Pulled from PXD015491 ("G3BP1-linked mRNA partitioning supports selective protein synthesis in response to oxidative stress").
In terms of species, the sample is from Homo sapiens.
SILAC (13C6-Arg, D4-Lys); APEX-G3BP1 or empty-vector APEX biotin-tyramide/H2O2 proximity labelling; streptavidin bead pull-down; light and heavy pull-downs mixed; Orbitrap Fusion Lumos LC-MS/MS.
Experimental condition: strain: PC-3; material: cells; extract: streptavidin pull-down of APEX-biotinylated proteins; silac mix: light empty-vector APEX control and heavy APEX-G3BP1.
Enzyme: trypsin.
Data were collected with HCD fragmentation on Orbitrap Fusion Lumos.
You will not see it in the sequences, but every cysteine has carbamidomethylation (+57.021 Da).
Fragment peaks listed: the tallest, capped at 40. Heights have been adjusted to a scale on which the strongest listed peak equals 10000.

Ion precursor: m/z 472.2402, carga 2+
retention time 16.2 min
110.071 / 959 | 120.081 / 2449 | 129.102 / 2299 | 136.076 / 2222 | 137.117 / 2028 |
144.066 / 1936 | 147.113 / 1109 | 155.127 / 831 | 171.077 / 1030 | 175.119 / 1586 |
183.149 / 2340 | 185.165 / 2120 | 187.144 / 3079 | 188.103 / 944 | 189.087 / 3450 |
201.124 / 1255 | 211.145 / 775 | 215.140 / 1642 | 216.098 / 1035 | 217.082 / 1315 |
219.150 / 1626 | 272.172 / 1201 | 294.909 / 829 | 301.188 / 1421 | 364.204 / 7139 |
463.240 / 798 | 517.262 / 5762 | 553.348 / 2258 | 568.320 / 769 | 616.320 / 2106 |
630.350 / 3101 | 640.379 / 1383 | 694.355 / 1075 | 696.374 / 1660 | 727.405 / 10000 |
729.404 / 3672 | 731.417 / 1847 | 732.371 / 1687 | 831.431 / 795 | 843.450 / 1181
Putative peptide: DTPISEGPK, 99%
Modifications: none
Matched intensity: 48%
Taxon: Homo sapiens
Neutral mass: 942.466 Da
Stretches of unproven order: D1-T2, S5-E6, G7-P8
Fragment annotation: y1-18 129.102, y1 147.113, PI-28 internal 183.149, a2 189.087, IS internal 201.124, PI internal 211.145, b2 217.082, y3 301.188, y7^2 364.204, p-18^2 463.240, y5 517.262, y6 630.350, y7 727.405